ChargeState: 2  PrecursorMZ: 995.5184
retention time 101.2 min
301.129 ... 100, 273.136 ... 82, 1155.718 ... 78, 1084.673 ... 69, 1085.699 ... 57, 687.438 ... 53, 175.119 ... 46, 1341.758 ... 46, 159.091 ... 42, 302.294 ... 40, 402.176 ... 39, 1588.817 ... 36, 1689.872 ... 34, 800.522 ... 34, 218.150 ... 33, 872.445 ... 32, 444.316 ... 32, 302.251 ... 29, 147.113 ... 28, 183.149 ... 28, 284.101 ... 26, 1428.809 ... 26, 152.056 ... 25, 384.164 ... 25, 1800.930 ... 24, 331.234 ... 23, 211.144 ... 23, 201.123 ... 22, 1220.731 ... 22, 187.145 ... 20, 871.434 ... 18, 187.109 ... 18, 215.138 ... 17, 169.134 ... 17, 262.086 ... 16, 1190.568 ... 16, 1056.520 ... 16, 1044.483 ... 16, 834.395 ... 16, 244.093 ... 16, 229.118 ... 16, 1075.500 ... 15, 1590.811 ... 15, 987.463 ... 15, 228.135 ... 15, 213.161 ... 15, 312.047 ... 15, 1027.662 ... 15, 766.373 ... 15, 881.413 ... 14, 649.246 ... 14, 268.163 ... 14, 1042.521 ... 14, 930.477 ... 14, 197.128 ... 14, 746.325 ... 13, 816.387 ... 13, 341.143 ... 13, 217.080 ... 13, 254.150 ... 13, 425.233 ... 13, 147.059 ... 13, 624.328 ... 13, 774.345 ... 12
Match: NWTC[+57.0215]SWAGNLLGSVLLAK
Probability: 0.99
Modified residues: carbamidomethylation on C4
Monoisotopic mass: 1989.0142 Da
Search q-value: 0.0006
Protein: Nitrite transporter NAR1 (NAR1:2, D8LSE1)
Order not fixed by the main ion series: N1-W2, G8-L10, G12-V14
Peaks accounted for: 147.113 is y1 | 218.150 is y2 | 331.234 is y3 | 444.316 is y4 | 687.438 is y7 | 800.522 is y8 | 1084.673 is y11 | 1155.718 is y12 | 1428.809 is y14 | 301.129 is b2 | 402.176 is b3 | 649.246 is b5 | 201.123 is y2-17 | 284.101 is b2-17 | 384.164 is b3-18 | 273.136 is a2 | 187.109 is int SV | 213.161 is int VL | 228.135 is int NL | 262.086 is int TC[+57.0215] | 159.091 is immonium W

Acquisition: The sample material stems from Ectocarpus siliculosus. Experimental condition: strain: Ec32; material: histones from isolated nuclei; extract: acid-extracted histones, SDS-PAGE gel band, protease digest. Peptides were produced with trypsin as the protease. The spectra come from Q Exactive HF-X, and fragmentation was by HCD.